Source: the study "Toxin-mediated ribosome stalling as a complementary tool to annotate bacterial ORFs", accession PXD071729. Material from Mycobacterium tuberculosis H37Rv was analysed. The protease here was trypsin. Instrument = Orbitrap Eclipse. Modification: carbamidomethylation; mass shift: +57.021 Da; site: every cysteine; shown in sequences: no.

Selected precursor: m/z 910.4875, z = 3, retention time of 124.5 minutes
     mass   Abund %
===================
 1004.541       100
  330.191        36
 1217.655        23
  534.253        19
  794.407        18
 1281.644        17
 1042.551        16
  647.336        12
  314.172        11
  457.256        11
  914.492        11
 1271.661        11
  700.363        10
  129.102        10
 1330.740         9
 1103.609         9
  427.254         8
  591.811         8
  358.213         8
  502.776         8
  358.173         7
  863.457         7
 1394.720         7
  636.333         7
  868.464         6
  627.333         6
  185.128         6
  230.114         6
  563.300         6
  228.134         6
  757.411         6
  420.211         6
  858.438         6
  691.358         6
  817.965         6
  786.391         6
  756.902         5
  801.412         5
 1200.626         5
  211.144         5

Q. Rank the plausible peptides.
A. SSAGTKPATLQTGAQINVPLFINTGDK
Match probability: 0.99
Next best: none

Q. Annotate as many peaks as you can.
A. 129.102 = y1-H2O+, 211.144 = int PL, 228.134 = int IN, 230.114 = int QT, 358.173 = int QTGA, 358.213 = int PLF, 420.211 = y4+, 502.776 = y9++, 534.253 = y5+, 563.300 = b12-H2O++, 591.811 = b13-H2O++, 627.333 = b14-H2O++, 636.333 = b14++, 647.336 = y6+, 691.358 = b15-H2O++, 700.363 = b8+, 756.902 = b16++, 794.407 = y7+, 801.412 = b9+, 863.457 = b18++, 914.492 = b10+, 1004.541 = y9+, 1042.551 = b11+, 1103.609 = y10+, 1200.626 = b13+, 1217.655 = y11+, 1271.661 = b14+, 1330.740 = y12+

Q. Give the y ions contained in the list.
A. y4, y5, y6, y7, y9, y10, y11 and y12.

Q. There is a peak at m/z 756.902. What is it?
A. For m/z 756.902, the assignment is b16++: the first 16 residues (SSAGTKPATLQTGAQI), charge 2+.

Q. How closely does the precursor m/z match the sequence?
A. Calculated m/z: 910.4871; error: +0.4 ppm.